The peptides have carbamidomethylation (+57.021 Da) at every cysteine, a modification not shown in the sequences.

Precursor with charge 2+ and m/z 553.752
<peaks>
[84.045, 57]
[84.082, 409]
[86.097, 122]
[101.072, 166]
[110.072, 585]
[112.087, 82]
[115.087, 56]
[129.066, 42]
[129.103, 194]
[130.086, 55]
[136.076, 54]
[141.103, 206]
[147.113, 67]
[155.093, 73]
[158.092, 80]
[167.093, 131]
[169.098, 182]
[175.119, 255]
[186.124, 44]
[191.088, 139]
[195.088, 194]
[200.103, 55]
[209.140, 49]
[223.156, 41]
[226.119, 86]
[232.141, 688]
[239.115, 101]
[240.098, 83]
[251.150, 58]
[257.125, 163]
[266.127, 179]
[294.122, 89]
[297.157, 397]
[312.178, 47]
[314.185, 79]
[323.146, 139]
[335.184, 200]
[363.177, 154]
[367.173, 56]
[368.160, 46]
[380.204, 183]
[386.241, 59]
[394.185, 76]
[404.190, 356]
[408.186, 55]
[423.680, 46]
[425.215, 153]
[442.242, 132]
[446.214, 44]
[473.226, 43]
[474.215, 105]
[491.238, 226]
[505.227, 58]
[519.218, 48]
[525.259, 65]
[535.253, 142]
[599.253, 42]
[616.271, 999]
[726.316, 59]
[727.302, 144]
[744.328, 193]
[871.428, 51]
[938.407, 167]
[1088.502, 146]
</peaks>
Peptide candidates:
1. PAGHQPDGDGR (prob. 99%)
Chemical formula: C44H67N17O17
Calculated monoisotopic mass: 1105.4901 Da
Share of listed intensity explained: 62%
Bonds covered: 9 of 10
Observed mass: 1105.489 Da
Peptide ends: one end was not made by the enzyme
Annotated peaks: y1 at 175.119, y2 at 232.141, y4 at 404.190, y5 at 519.218, y6 at 616.271, y7 at 744.328, y9 at 938.407, y10^2+ at 505.227, b2 at 169.098, b3 at 226.119, b4 at 363.177, b5 at 491.238, y1-NH3 at 158.092, y7-H2O at 726.316, y7-NH3 at 727.302, b5-H2O at 473.226, b5-NH3 at 474.215, a2 at 141.103, a4 at 335.184, int. AG at 129.066, int. GH-CO at 167.093, int. GH at 195.088, int. HQ at 266.127, int. GHQ at 323.146, int. AGHQ at 394.185, imm Q-NH3 at 84.045, imm Q at 101.072, imm H at 110.072, imm R-NH3 at 112.087

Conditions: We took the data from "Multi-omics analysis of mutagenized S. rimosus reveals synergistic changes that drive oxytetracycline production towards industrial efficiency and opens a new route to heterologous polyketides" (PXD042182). Sample origin: Streptomyces rimosus subsp. rimosus. Recorded for this sample: material: cells. Enzyme used for proteolysis: trypsin. What were the spectra measured on? Q Exactive HF. Charge deconvolution was applied to those fragments whose charge was readable.